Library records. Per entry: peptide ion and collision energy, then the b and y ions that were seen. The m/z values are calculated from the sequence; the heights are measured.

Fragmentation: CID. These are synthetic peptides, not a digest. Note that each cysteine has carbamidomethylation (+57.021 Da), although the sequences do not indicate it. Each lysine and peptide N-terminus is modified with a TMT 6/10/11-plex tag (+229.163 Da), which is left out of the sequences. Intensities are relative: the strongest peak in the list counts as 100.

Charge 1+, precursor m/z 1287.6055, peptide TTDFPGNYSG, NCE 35
432.266 [5] "b2"
547.292 [100] "b3"
594.252 [10] "y6"
694.361 [59] "b4"
741.320 [12] "y7"
791.414 [4] "b5"
848.435 [6] "b6"
962.478 [35] "b7"
1125.541 [48] "b8"
1212.573 [23] "b9"

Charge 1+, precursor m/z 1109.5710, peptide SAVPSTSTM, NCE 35
317.202 [4] "b1"
388.239 [30] "b2"
487.308 [100] "b3"
584.361 [2] "b4"
623.271 [27] "y6"
671.393 [9] "b5"
722.339 [5] "y7"
772.440 [15] "b6"
859.472 [19] "b7"
960.520 [23] "b8"

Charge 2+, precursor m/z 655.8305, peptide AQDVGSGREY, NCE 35
301.207 [5] "b1"
429.266 [6] "b2"
467.225 [1] "y3"
500.772 [21] "b8²⁺"
524.246 [2] "y4"
544.293 [100] "b3"
565.294 [13] "b9²⁺"
611.278 [3] "y5"
643.361 [11] "b4"
668.300 [6] "y6"
700.383 [5] "b5"
767.368 [88] "y7"
787.415 [4] "b6"
844.436 [3] "b7"
882.395 [4] "y8"
1010.454 [5] "y9"

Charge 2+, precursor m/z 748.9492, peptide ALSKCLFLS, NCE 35
301.207 [3] "b1"
414.291 [4] "b2"
429.794 [2] "b4²⁺"
501.323 [1] "b3"
509.810 [14] "b5²⁺"
566.352 [35] "b6²⁺"
639.886 [100] "b7²⁺"
696.428 [76] "b8²⁺"
858.581 [1] "b4"
996.575 [2] "y6"
1083.607 [5] "y7"
1131.696 [1] "b6"
1196.691 [4] "y8"

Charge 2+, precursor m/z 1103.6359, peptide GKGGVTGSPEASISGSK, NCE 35
376.276 [20] "y1"
463.308 [13] "y2"
520.329 [44] "y3"
551.835 [2] "b8²⁺"
607.361 [84] "y4"
624.835 [1] "y11²⁺"
644.450 [32] "b2"
664.882 [9] "b10²⁺"
700.401 [14] "b11²⁺"
701.471 [14] "b3"
720.445 [28] "y5"
743.917 [12] "b12²⁺"
758.492 [25] "b4"
781.915 [2] "y15²⁺"
800.459 [4] "b13²⁺"
807.477 [59] "y6"
843.975 [13] "b14²⁺"
857.561 [59] "b5"
872.486 [2] "b15²⁺"
878.514 [100] "y7"
916.002 [19] "b16²⁺"
958.609 [40] "b6"
960.544 [19] "y16²⁺"
1007.557 [27] "y8"
1015.630 [62] "b7"
1104.610 [1] "y9"
1191.642 [43] "y10"
1199.715 [2] "b9"
1248.663 [51] "y11"
1328.757 [91] "b10"
1349.711 [72] "y12"
1399.795 [41] "b11"
1448.779 [9] "y13"
1486.827 [29] "b12"
1505.801 [17] "y14"
1562.822 [39] "y15"
1599.911 [48] "b13"
1686.943 [29] "b14"
1743.964 [8] "b15"
1830.996 [22] "b16"
1920.080 [3] "y16"

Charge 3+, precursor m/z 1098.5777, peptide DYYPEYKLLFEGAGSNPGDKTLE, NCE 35
345.197 [21] "b1"
446.253 [3] "y6²⁺"
494.779 [3] "y7²⁺"
508.260 [15] "b2"
623.827 [2] "y10²⁺"
659.346 [1] "y11²⁺"
671.324 [38] "b3"
687.857 [4] "y12²⁺"
709.374 [38] "b7²⁺"
719.450 [71] "y4"
752.378 [12] "y13²⁺"
765.916 [31] "b8²⁺"
768.377 [3] "b4"
822.458 [75] "b9²⁺"
825.912 [1] "y14²⁺"
834.477 [7] "y5"
882.454 [21] "y15²⁺"
891.498 [6] "y6"
895.992 [67] "b10²⁺"
897.419 [17] "b5"
938.996 [10] "y16²⁺"
960.513 [97] "b11²⁺"
988.551 [100] "y7"
1024.543 [98] "b13²⁺"
1053.053 [46] "b14²⁺"
1060.483 [12] "b6"
1102.594 [6] "y8"
1117.625 [5] "y17²⁺"
1153.591 [58] "b16²⁺"
1189.626 [14] "y9"
1199.157 [23] "y18²⁺"
1202.117 [1] "b17²⁺"
1230.628 [13] "b18²⁺"
1246.648 [30] "y10"
1263.678 [4] "y19²⁺"
1288.141 [45] "b19²⁺"
1312.205 [27] "y20²⁺"
1317.685 [8] "y11"
1374.706 [39] "y12"
1393.736 [14] "y21²⁺"
1417.740 [5] "b7"
1466.770 [3] "b20²⁺"
1475.268 [24] "y22²⁺"
1503.749 [12] "y13"
1530.824 [5] "b8"
1573.836 [2] "b22²⁺"
1643.909 [3] "b9"
1650.817 [16] "y14"
1763.901 [7] "y15"
1790.977 [5] "b10"
1876.985 [3] "y16"
1920.020 [2] "b11"

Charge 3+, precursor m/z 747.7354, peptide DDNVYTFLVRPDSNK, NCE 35
345.197 [5] "b1"
376.276 [5] "y1"
395.219 [1] "y5²⁺"
460.224 [20] "b2"
473.269 [3] "y6²⁺"
490.319 [2] "y2"
522.804 [1] "y7²⁺"
574.267 [5] "b3"
577.351 [49] "y3"
579.346 [3] "y8²⁺"
652.880 [2] "y9²⁺"
673.335 [10] "b4"
692.378 [3] "y4"
703.404 [4] "y10²⁺"
726.888 [20] "b10²⁺"
775.414 [1] "b11²⁺"
784.935 [10] "y11²⁺"
789.430 [28] "y5"
832.928 [100] "b12²⁺"
834.470 [19] "y12²⁺"
836.399 [6] "b5"
876.444 [1] "b13²⁺"
891.491 [40] "y13²⁺"
933.465 [9] "b14²⁺"
937.446 [5] "b6"
945.531 [1] "y6"
949.004 [16] "y14²⁺"
1044.600 [35] "y7"
1084.515 [5] "b7"
1197.599 [4] "b8"
1296.667 [3] "b9"

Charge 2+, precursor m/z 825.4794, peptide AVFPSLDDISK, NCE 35
301.207 [31] "b1"
376.276 [11] "y1"
400.276 [57] "b2"
463.308 [18] "y2"
503.785 [2] "y7²⁺"
547.344 [67] "b3"
552.311 [4] "y8²⁺"
576.392 [59] "y3"
625.845 [4] "y9²⁺"
644.397 [2] "b4"
675.379 [1] "y10²⁺"
691.419 [46] "y4"
731.429 [6] "b5"
806.446 [12] "y5"
844.513 [4] "b6"
919.530 [5] "y6"
959.540 [31] "b7"
1006.562 [10] "y7"
1074.567 [43] "b8"
1103.615 [100] "y8"
1187.651 [7] "b9"
1250.683 [36] "y9"
1274.683 [4] "b10"
1349.751 [13] "y10"

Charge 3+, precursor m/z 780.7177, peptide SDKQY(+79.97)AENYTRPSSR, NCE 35
262.151 [4] "y2"
301.672 [3] "y5²⁺"
317.202 [7] "b1"
352.196 [5] "y6²⁺"
395.247 [6] "b3²⁺"
432.229 [66] "b2"
433.728 [12] "y7²⁺"
446.236 [43] "y4"
459.276 [9] "b4²⁺"
490.749 [52] "y8²⁺"
555.270 [6] "y9²⁺"
580.791 [7] "b5²⁺"
590.789 [7] "y10²⁺"
602.337 [9] "y5"
616.310 [5] "b6²⁺"
680.831 [18] "b7²⁺"
703.385 [11] "y6"
712.304 [5] "y11²⁺"
737.853 [76] "b8²⁺"
789.487 [3] "b3"
819.384 [15] "b9²⁺"
866.448 [4] "y7"
869.908 [4] "b10²⁺"
917.546 [4] "b4"
947.959 [53] "b11²⁺"
954.962 [100] "y13²⁺"
980.491 [7] "y8"
996.485 [4] "b12²⁺"
1012.475 [12] "y14²⁺"
1040.001 [5] "b13²⁺"
1083.517 [17] "b14²⁺"
1109.533 [2] "y9"
1160.575 [2] "b5"
1180.571 [1] "y10"
1231.612 [2] "b6"
1360.655 [12] "b7"
1423.600 [1] "y11"
1474.698 [3] "b8"
1637.761 [1] "b9"